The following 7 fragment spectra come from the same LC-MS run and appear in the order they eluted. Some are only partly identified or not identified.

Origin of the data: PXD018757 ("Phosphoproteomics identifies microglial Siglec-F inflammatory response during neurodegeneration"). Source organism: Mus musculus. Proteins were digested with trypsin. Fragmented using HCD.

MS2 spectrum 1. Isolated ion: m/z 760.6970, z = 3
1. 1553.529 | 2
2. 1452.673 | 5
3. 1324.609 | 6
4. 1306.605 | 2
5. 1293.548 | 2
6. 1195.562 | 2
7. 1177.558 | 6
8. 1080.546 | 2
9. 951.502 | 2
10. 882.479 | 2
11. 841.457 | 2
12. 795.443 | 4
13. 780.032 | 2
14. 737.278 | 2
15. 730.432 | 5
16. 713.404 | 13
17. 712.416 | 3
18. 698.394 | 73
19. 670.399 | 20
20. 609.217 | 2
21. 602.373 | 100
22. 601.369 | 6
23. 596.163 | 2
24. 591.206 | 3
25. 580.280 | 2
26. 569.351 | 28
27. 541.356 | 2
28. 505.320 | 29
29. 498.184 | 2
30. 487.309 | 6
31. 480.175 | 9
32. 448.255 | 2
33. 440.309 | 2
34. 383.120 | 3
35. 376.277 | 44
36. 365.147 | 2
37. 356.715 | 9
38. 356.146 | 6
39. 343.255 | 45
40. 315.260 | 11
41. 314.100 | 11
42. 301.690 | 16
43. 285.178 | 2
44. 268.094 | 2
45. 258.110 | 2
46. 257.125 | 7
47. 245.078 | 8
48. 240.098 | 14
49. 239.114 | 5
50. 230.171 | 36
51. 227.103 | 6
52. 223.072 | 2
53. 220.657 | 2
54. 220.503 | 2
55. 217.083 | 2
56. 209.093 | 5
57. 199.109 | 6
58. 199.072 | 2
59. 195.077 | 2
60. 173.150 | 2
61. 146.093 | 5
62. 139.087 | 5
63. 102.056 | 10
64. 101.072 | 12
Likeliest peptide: (tmt)-LPEEPSS(ph)EDEQQPEK(tmt), 0.95
Theoretical neutral mass: 2279.0612 Da | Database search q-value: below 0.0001 | Source protein: Intersectin-1 (Itsn1, Q9Z0R4) | Residues: 329-343
Explained peaks: y1 = 376.277, y2 = 505.320, y3 = 602.373, y3^2+ = 301.690, y4 = 730.432, b1 = 343.255, b2 = 440.309, b3 = 569.351, b4 = 698.394, b5 = 795.443, b6 = 882.479, b9 = 1293.548, y2-H2O = 487.309, y4-H2O = 712.416, y4-NH3 = 713.404, y4-H2O^2+ = 356.715, y5-NH3 = 841.457, b7-H3PO4 = 951.502, b8-H3PO4 = 1080.546, b9-H3PO4 = 1195.562, b10-H3PO4 = 1324.609, b11-H3PO4 = 1452.673, a1 = 315.260, a3 = 541.356, a4 = 670.399, internal PE-CO = 199.109, internal PE-H2O = 209.093, internal ED-CO = 217.083, internal PE = 227.103, internal EQ-H2O = 240.098, internal ED = 245.078, internal QQ = 257.125, internal EQ = 258.110, internal PEE = 356.146, internal PSS(ph)ED = 596.163, immonium Q = 101.072, immonium E = 102.056, tag ion = 230.171

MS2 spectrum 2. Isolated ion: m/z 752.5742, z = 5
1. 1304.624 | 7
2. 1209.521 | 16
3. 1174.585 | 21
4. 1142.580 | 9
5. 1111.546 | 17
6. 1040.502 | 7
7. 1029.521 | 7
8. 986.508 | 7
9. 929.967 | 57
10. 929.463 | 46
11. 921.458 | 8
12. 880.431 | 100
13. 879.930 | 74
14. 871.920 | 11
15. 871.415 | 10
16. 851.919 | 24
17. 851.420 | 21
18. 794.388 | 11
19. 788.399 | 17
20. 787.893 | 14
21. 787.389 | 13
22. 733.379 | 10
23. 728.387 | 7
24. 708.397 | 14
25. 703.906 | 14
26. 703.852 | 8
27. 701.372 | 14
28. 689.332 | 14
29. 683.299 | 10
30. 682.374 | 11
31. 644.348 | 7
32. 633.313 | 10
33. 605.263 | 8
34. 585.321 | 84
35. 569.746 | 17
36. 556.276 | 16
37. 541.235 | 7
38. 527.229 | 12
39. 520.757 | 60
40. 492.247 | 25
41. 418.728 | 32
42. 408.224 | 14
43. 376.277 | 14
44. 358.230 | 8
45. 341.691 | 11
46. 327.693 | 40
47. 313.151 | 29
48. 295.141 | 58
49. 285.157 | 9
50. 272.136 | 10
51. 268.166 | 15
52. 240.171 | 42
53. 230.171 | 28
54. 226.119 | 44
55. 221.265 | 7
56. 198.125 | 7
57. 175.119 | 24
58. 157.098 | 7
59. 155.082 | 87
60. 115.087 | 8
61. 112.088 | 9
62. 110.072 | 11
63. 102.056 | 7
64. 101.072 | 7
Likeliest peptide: (tmt)-QSGT(ph)PPGM(ox)GAPGIPGASIVGGAGGREPSTTSGGGQLNR, 0.65; (tmt)-QS(ph)GTPPGM(ox)GAPGIPGASIVGGAGGREPSTTSGGGQLNR, 0.20
The fragments leave the site open.
Source protein: RAB11-binding protein RELCH (Relch, Q148V7) | Residues: 140-177
Explained peaks for the first candidate: y1 = 175.119, y6 = 644.348, y7 = 701.372, y8 = 788.399, y12 = 1174.585, y16^2+ = 787.389, y18^2+ = 851.420, y19^2+ = 879.930, y20^2+ = 929.463, y22^2+ = 1029.521, b1 = 358.230, b4 = 683.299, b10 = 1209.521, y2-NH3 = 272.136, y19-NH3^2+ = 871.415, b4-H3PO4 = 585.321, b5-H3PO4 = 682.374, b9-H3PO4 = 1040.502, b10-H3PO4 = 1111.546, internal GAP = 226.119, internal PGI = 268.166, internal VGGA = 285.157, internal PGAS = 313.151, internal PPGM(ox)GA = 527.229, immonium Q = 101.072, immonium E = 102.056, immonium R-NH3 = 112.088, tag ion = 230.171, y16^2+ M+1 = 787.893, y18^2+ M+1 = 851.919, y19-NH3^2+ M+1 = 871.920, y19^2+ M+1 = 880.431, y20^2+ M+1 = 929.967

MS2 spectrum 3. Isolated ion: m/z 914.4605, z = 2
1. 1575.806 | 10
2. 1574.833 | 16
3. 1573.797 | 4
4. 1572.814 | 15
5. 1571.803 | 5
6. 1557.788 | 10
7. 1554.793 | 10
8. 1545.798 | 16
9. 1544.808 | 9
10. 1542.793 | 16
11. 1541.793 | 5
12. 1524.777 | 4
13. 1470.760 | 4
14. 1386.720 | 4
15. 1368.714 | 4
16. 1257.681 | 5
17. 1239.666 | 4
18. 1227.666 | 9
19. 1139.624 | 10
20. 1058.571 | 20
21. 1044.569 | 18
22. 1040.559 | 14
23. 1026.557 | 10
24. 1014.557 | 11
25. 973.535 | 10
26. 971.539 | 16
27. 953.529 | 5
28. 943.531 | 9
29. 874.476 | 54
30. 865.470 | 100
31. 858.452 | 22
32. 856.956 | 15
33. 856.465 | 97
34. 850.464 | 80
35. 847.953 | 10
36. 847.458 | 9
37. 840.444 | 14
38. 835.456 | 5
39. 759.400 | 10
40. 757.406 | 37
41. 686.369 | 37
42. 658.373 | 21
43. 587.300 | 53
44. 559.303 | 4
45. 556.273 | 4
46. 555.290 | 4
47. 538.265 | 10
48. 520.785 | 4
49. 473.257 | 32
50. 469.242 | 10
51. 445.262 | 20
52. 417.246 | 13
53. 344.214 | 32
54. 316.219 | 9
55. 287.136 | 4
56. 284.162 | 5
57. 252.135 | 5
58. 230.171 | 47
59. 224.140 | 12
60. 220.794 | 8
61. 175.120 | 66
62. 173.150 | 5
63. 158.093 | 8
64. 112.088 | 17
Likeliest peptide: (tmt)-NENVATLSVSS(ph)LER, 0.65; (tmt)-NENVATLSVS(ph)SLER, 0.25; (tmt)-NENVATLS(ph)VSSLER, 0.10
The fragments leave the site open.
Source protein: Adhesion G protein-coupled receptor B1 (Adgrb1, Q3UHD1) | Residues: 1457-1470
Explained peaks for the first candidate: y1 = 175.120, y3 = 417.246, b1 = 344.214, b2 = 473.257, b3 = 587.300, b4 = 686.369, b5 = 757.406, b6 = 858.452, b7 = 971.539, b8 = 1058.571, y1-NH3 = 158.093, y2-NH3 = 287.136, y7-H3PO4 = 759.400, y9-H3PO4 = 973.535, y10-H3PO4 = 1044.569, y12-H3PO4 = 1257.681, y13-H3PO4 = 1386.720, b6-H2O = 840.444, b7-H2O = 953.529, b8-H2O = 1040.559, b9-H2O = 1139.624, a1 = 316.219, a2 = 445.262, a3 = 559.303, a4 = 658.373, precursor-H3PO4^2+ = 865.470, immonium R-NH3 = 112.088, tag ion = 230.171

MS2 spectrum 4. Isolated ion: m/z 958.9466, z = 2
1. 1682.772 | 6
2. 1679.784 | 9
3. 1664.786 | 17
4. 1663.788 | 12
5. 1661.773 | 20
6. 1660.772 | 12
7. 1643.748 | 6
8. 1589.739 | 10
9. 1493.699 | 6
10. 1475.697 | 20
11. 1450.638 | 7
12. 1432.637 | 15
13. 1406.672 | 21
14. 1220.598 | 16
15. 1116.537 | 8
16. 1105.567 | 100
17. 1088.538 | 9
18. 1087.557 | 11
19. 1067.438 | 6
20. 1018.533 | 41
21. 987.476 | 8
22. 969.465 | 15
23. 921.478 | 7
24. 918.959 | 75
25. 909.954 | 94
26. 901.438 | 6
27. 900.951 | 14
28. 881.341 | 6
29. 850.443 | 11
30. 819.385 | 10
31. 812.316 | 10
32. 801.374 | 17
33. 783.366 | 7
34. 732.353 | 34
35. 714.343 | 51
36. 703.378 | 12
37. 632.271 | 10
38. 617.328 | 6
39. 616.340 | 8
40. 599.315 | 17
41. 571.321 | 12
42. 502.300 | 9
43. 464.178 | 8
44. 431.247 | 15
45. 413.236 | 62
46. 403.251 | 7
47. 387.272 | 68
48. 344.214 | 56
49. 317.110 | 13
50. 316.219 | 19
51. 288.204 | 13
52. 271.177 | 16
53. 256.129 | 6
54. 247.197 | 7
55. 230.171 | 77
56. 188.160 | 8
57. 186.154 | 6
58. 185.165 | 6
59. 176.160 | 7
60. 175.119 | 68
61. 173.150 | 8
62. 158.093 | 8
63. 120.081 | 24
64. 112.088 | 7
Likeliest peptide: (tmt)-NS(ph)WDSPAFSNDVIR, 0.99
Theoretical neutral mass: 1915.8668 Da | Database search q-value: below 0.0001 | Source protein: IQ motif and SEC7 domain-containing protein 1 (Iqsec1, Q8R0S2) | Residues: 509-522
Explained peaks: y1 = 175.119, y2 = 288.204, y3 = 387.272, y4 = 502.300, y5 = 616.340, y6 = 703.378, y7 = 850.443, y8 = 921.478, y9 = 1018.533, y10 = 1105.567, y11 = 1220.598, y12 = 1406.672, b1 = 344.214, b4 = 812.316, b7 = 1067.438, y1-NH3 = 158.093, y2-NH3 = 271.177, y10-H2O = 1087.557, y10-NH3 = 1088.538, y13-H3PO4 = 1475.697, b2-H3PO4 = 413.236, b3-H3PO4 = 599.315, b4-H3PO4 = 714.343, b5-H3PO4 = 801.374, b5-H2O = 881.341, b7-H3PO4 = 969.465, b8-H3PO4 = 1116.537, b11-H3PO4 = 1432.637, a1 = 316.219, precursor-H3PO4^2+ = 909.954, internal SPA = 256.129, internal SND = 317.110, internal FSND = 464.178, internal PAFSND = 632.271, immonium R-NH3 = 112.088, immonium F = 120.081, tag ion = 230.171

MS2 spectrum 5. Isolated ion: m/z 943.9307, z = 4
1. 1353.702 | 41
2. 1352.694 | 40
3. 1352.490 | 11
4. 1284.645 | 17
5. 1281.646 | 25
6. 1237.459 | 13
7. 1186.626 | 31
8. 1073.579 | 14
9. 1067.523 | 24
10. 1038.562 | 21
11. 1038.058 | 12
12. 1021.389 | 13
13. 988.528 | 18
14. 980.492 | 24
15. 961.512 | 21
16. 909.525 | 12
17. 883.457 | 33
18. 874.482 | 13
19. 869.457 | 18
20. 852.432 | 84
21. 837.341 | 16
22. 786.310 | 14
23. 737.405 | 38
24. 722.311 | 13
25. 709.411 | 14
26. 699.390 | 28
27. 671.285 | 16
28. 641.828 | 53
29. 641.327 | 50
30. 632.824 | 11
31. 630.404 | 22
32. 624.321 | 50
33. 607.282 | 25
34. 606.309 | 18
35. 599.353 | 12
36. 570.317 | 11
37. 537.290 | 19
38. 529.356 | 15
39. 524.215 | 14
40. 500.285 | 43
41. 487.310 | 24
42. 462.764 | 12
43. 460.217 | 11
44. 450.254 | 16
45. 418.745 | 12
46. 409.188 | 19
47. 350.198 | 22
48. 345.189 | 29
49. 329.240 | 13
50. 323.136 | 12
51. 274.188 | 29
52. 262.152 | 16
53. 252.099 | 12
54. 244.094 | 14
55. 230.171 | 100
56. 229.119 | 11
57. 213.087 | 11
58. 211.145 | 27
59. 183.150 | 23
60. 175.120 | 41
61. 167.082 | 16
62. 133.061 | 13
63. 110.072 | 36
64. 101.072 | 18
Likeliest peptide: (tmt)-GYSSLDQSPDEK(tmt)PLVALDTDS(ph)DDDFDM(ox)SR, 0.65; (tmt)-GYSSLDQSPDEK(tmt)PLVALDT(ph)DSDDDFDM(ox)SR, 0.35
The fragments leave the site open.
Source protein: Protein FAM219A (Fam219a, Q9D772) | Residues: 67-95
Explained peaks for the first candidate: y1 = 175.120, y2 = 262.152, y3 = 409.188, y4 = 524.215, y5 = 671.285, y6 = 786.310, b2 = 450.254, b3 = 537.290, b4 = 624.321, b5 = 737.405, b6 = 852.432, b7 = 980.492, b8 = 1067.523, b12^2+ = 883.457, b14^2+ = 988.528, b15^2+ = 1038.058, b16^2+ = 1073.579, y3-CH4SO = 345.189, y4-CH4SO = 460.217, y5-CH4SO = 607.282, y6-CH4SO = 722.311, y7-CH4SO = 837.341, b4-H2O = 606.309, a5 = 709.411, internal PDEK(tmt) = 699.390, internal PDEK(tmt)PL = 909.525, immonium Q = 101.072, tag ion = 230.171, b15^2+ M+1 = 1038.562

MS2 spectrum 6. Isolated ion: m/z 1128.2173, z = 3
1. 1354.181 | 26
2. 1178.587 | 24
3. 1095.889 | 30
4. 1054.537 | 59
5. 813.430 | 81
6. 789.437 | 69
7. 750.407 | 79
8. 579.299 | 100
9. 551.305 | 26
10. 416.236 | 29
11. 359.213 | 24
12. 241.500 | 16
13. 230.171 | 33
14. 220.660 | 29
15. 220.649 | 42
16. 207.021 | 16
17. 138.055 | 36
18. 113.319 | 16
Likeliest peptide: (tmt)-EGYPLPYEPPATDGS(ph)PGPTPVPAPGPGSGRR, 0.60
Explained peaks: y16^2+ = 750.407, b1 = 359.213, b2 = 416.236, b3 = 579.299, b5 = 789.437, b8 = 1178.587, y18-H3PO4^2+ = 813.430, a3 = 551.305, tag ion = 230.171

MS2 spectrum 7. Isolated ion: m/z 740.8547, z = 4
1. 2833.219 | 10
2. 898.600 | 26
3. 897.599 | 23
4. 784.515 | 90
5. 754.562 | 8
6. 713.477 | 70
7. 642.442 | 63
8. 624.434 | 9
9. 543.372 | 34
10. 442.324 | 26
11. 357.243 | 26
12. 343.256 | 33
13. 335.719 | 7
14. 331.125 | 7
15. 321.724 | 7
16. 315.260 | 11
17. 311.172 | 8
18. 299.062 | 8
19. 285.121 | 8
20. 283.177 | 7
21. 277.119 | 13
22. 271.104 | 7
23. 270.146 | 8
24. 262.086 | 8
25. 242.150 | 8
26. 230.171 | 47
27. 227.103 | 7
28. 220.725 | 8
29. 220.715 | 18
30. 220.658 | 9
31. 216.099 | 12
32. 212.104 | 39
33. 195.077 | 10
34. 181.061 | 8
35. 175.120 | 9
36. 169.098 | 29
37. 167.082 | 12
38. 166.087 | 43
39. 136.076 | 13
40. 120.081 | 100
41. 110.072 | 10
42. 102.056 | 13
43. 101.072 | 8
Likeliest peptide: (tmt)-IVTVAAISQDSNPAT(ph)PNVSTNM(ox)EEF, 0.30; (tmt)-IVTVAAIS(ph)QDSNPATPNVSTNM(ox)EEF, 0.25; (tmt)-IVTVAAISQDSNPATPNVS(ph)TNM(ox)EEF, 0.15; (tmt)-IVTVAAISQDS(ph)NPATPNVSTNM(ox)EEF, 0.10
The fragments leave the site open.
Explained peaks for the first candidate: y1 = 166.087, b1 = 343.256, b2 = 442.324, b3 = 543.372, b4 = 642.442, b5 = 713.477, b6 = 784.515, b7 = 897.599, y2-H2O = 277.119, b4-H2O = 624.434, a1 = 315.260, internal PA = 169.098, internal NP = 212.104, internal SQ = 216.099, internal VAA = 242.150, internal NM(ox) = 262.086, internal PNV = 311.172, internal SQD = 331.125, immonium Q = 101.072, immonium E = 102.056, immonium F = 120.081, tag ion = 230.171, b7 M+1 = 898.600